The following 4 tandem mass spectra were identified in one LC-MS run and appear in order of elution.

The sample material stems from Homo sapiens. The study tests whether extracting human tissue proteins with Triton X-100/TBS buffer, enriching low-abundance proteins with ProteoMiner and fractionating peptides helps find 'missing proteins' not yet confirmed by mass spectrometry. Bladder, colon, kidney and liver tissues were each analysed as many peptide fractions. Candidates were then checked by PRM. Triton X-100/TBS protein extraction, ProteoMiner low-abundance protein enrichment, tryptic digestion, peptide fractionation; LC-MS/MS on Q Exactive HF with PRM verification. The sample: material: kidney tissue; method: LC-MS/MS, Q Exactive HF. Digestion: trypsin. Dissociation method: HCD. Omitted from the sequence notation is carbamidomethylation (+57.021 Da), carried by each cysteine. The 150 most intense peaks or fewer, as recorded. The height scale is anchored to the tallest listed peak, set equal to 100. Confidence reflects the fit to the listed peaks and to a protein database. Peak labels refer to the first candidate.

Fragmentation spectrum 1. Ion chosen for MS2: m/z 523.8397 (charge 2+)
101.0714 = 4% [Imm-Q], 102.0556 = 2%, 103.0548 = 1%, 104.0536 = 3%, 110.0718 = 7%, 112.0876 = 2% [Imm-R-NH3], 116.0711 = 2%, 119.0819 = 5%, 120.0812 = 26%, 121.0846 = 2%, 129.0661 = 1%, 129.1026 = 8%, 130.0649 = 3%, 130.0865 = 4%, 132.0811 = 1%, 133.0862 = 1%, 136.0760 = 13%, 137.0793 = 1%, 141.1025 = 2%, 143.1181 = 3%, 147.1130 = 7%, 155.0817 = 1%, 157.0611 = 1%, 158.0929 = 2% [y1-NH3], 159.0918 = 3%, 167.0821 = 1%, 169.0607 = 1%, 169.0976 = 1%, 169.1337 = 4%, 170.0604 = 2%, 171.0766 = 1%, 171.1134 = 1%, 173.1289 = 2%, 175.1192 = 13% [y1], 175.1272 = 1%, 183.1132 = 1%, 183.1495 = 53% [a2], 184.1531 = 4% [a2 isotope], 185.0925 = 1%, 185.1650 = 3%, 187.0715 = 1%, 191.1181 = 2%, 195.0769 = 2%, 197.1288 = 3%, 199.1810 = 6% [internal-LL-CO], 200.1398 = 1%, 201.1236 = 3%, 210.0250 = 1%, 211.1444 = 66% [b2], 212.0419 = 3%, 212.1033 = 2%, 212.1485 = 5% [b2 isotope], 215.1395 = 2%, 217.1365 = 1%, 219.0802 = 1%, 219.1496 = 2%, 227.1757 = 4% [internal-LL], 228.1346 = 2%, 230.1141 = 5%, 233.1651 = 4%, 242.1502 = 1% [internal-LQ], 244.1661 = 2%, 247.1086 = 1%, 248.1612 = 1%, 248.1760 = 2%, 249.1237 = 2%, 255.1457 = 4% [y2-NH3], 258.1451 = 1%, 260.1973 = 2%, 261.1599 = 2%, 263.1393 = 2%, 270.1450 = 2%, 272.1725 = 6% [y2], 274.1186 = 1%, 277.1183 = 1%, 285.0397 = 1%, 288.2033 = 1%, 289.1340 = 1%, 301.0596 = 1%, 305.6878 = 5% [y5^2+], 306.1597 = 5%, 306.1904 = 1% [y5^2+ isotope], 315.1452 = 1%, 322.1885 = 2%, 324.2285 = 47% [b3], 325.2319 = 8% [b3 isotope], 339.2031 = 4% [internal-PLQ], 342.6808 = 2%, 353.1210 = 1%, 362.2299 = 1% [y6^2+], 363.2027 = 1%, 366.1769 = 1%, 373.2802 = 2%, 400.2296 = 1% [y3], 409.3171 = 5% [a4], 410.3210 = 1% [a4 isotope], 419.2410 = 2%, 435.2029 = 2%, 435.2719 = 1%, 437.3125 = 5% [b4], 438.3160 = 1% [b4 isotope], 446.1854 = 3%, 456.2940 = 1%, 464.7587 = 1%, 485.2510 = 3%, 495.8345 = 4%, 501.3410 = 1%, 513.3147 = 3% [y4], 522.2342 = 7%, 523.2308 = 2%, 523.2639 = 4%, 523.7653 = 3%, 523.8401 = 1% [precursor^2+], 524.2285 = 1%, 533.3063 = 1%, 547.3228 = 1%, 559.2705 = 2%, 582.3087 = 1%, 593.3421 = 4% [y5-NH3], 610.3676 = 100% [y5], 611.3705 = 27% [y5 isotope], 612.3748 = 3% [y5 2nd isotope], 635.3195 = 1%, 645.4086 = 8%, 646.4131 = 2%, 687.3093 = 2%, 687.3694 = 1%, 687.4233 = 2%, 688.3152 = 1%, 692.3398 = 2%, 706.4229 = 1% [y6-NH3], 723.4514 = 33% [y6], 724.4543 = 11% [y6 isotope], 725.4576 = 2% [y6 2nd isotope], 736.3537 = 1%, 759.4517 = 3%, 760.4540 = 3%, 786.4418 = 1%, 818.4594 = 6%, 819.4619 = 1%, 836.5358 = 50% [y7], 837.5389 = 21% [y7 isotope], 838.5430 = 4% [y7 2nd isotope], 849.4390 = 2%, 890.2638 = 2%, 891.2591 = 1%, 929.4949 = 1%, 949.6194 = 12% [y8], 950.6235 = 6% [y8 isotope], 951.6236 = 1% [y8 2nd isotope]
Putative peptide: PLLLPLQPR, probability 0.99
Matched intensity: 67%; Protein match: AP-5 complex subunit beta-1 (AP5B1, Q2VPB7); Location: 723-731; Neutral mass: 1045.665 Da; Order taken from the database: none

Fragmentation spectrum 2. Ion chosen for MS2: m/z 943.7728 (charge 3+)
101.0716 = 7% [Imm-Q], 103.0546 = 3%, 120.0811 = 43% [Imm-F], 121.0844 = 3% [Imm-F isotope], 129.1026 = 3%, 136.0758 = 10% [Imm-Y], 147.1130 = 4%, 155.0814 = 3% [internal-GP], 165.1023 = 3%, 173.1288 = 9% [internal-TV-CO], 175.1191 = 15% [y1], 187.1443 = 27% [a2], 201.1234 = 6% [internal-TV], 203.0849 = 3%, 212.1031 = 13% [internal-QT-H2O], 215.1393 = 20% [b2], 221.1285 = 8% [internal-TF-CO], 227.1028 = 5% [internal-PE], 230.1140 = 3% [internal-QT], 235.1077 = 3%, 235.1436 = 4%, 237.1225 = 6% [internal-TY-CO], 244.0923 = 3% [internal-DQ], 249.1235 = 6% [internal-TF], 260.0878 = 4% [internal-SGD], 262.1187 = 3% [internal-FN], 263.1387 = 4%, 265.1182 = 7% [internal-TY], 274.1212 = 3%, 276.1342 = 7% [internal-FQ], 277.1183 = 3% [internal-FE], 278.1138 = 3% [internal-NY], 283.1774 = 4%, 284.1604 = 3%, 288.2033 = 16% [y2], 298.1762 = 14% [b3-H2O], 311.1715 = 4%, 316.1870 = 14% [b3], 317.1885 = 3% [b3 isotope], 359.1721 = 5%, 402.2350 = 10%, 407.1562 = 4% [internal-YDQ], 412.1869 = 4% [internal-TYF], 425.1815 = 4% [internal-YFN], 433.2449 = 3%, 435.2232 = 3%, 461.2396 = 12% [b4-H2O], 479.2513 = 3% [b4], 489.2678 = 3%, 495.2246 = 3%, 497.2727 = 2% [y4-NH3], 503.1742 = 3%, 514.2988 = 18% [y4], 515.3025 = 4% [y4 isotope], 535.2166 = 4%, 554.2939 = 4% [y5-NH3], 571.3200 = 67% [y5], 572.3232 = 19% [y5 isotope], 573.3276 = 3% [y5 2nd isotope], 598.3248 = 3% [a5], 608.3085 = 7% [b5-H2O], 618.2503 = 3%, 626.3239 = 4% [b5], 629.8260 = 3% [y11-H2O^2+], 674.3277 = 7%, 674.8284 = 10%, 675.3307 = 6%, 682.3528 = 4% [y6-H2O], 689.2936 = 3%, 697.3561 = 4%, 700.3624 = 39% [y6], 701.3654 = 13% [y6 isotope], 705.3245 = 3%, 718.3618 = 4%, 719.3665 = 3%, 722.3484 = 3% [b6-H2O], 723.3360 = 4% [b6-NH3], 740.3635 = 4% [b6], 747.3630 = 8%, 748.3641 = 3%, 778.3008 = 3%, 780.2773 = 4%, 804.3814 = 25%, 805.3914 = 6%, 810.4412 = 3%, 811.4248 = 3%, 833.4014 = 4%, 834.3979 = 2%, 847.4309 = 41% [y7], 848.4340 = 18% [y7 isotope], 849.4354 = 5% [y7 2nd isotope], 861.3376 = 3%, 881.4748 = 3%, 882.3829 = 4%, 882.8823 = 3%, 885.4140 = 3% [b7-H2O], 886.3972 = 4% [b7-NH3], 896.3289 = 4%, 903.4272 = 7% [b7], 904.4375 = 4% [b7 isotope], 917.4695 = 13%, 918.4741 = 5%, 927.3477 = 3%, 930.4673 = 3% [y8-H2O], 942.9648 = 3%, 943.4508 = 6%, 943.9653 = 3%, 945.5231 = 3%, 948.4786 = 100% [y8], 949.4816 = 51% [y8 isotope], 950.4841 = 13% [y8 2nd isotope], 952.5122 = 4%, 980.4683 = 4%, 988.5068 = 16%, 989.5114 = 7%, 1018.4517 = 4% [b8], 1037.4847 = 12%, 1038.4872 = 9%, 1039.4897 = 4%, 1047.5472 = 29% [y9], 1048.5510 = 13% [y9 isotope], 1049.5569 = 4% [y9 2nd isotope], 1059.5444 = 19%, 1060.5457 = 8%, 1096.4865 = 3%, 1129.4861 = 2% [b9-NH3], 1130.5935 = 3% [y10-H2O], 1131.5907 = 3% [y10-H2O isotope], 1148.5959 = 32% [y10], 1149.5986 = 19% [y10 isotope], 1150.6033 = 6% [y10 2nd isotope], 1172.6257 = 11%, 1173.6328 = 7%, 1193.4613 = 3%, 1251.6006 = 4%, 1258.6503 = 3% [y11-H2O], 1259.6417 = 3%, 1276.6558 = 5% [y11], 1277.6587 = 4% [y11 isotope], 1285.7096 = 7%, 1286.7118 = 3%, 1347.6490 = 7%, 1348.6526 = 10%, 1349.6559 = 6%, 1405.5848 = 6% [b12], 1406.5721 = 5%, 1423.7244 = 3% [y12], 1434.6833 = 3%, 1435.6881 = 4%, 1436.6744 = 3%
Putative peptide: TLTYFNYDQSGDFQTVTFEGPEIR as its M+1 isotope, probability 0.90
Matched intensity: 69%; Protein match: Collagen alpha-1(XIV) chain (COL14A1, Q05707); Location: 1327-1350; Neutral mass: 2828.297 Da (M+1 peak); Order taken from the database: T1-L2, Q9-D12, P21-E22

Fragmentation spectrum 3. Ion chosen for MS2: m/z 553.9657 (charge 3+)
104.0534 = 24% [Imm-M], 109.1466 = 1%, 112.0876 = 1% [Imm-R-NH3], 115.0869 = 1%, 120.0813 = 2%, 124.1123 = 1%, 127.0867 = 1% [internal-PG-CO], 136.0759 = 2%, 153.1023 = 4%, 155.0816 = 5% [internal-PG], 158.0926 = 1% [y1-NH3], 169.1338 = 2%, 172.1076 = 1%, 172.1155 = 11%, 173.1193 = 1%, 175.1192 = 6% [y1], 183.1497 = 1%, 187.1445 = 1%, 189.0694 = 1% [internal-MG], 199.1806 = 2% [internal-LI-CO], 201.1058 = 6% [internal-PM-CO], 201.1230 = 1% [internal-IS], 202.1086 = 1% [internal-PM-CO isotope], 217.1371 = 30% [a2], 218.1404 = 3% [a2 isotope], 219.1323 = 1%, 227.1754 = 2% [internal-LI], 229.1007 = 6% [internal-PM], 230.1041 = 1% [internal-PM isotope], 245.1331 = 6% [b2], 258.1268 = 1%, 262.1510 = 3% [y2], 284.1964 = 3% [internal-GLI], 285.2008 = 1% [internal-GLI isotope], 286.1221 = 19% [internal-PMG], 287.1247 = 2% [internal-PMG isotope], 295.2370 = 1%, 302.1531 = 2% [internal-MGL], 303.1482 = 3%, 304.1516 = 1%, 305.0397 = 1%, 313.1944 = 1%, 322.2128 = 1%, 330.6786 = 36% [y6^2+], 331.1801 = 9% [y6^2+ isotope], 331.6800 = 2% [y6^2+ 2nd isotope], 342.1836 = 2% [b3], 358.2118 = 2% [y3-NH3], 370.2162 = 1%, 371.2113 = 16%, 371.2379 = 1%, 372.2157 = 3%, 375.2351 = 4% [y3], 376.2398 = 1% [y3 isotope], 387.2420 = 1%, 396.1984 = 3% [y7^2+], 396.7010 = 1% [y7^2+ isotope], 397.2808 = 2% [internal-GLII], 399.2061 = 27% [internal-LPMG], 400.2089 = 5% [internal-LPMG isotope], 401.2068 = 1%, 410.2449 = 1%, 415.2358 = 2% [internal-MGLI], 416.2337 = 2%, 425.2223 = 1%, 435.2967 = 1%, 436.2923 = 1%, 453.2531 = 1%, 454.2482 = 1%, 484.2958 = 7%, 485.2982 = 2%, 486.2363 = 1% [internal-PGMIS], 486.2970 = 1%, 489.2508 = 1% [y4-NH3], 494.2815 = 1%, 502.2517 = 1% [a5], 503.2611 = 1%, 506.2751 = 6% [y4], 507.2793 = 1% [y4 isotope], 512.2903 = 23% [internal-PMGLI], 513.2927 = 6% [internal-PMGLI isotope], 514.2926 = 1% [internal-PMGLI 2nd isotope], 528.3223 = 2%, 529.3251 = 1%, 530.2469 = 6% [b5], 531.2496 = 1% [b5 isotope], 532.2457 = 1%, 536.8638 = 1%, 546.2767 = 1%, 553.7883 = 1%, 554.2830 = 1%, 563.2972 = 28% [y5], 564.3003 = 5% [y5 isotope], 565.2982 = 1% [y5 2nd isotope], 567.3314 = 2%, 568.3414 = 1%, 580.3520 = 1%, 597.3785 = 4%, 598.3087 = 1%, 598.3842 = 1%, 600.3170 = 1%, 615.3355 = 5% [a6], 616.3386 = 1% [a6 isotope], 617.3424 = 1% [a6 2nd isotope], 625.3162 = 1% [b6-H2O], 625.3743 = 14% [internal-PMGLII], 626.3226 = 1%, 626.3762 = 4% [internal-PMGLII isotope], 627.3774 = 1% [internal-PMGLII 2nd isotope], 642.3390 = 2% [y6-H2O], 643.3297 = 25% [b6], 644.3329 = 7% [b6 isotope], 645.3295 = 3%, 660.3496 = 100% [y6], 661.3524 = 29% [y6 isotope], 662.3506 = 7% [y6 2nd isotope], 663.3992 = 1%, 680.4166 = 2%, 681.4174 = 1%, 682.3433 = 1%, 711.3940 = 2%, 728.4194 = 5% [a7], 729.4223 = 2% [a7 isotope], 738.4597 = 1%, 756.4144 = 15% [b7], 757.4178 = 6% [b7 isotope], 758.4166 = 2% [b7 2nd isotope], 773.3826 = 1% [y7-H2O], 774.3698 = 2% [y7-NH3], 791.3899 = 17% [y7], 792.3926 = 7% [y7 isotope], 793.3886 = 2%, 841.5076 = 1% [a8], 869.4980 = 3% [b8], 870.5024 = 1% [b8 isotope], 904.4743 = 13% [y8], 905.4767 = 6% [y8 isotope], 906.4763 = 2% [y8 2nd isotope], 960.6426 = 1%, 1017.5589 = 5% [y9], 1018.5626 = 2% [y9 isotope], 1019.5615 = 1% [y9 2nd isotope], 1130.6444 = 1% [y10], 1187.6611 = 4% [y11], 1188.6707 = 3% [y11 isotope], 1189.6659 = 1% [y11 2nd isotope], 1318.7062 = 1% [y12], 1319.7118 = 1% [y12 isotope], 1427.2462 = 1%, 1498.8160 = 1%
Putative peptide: MLPMGLIIMPGMISR, probability 0.99
Matched intensity: 86%; Protein match: Sodium/mannose cotransporter SLC5A10 (SLC5A10, A0PJK1); Location: 309-323; Neutral mass: 1658.875 Da; Order taken from the database: M1-L2

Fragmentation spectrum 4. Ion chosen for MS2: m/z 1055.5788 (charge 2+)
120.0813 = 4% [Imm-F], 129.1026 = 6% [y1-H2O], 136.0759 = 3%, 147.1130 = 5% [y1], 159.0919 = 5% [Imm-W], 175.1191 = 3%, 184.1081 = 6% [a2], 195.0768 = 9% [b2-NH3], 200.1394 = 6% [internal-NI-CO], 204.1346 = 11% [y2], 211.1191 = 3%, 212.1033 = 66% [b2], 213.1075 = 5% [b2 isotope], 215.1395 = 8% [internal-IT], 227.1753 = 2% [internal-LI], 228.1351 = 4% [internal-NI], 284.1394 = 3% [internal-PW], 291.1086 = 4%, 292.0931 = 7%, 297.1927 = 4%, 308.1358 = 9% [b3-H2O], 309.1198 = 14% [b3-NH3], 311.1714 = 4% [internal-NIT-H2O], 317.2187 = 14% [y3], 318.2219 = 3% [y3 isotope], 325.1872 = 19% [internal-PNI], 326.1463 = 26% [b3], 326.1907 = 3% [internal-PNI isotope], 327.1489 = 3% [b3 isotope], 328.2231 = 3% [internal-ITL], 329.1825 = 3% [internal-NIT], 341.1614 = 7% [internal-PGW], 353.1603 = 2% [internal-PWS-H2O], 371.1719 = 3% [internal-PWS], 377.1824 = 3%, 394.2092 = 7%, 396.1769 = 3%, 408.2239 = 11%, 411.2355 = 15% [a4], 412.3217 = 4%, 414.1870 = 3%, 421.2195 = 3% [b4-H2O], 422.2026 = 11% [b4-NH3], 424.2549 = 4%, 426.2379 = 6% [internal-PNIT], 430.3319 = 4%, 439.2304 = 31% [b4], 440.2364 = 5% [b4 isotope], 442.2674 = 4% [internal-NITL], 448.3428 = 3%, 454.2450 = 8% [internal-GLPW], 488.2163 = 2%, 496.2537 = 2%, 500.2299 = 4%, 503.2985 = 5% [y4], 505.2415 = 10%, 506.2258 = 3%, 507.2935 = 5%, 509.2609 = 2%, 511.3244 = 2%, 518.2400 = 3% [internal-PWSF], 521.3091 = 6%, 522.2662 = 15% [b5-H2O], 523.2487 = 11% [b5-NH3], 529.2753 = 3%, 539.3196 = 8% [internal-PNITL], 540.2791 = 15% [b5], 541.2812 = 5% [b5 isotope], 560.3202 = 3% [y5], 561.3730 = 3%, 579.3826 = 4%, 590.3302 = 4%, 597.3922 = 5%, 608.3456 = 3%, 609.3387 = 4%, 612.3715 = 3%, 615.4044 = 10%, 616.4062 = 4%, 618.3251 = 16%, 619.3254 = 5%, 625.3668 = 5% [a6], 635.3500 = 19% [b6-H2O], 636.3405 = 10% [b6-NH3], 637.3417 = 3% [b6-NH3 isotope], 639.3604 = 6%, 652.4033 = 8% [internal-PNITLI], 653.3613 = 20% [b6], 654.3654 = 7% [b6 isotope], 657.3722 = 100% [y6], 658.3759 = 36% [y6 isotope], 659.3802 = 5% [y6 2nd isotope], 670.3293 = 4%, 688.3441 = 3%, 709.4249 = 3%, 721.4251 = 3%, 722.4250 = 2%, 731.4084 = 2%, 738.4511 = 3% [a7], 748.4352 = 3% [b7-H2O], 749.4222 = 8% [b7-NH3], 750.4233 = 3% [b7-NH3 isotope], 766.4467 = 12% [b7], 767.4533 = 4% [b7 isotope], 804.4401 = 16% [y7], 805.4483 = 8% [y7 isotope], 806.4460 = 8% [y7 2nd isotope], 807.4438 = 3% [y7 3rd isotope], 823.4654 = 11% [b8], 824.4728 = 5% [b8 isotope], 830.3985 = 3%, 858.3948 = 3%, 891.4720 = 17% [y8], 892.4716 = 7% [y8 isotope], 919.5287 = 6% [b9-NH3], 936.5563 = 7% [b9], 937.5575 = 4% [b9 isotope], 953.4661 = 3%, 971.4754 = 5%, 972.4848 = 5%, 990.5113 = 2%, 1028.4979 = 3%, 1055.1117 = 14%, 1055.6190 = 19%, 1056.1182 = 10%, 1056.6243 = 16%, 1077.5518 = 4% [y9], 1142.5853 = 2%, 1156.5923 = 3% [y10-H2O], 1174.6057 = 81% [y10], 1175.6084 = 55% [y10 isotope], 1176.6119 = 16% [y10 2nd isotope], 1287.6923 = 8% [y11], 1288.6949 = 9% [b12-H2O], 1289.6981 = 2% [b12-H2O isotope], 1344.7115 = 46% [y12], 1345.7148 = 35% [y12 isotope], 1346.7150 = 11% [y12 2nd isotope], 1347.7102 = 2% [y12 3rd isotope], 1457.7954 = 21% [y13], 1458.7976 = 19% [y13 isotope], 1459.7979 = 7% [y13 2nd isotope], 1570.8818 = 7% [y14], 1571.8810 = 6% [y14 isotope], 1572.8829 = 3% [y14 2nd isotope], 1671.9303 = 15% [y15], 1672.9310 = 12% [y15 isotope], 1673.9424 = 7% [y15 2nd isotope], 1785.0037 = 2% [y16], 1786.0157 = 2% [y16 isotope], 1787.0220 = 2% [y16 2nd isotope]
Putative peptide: NPNITLIGLPWSFPGWLGK, probability 0.99
Matched intensity: 80%; Protein match: Galactocerebrosidase (GALC, P54803); Location: 141-159; Neutral mass: 2109.143 Da; Order taken from the database: N1-P2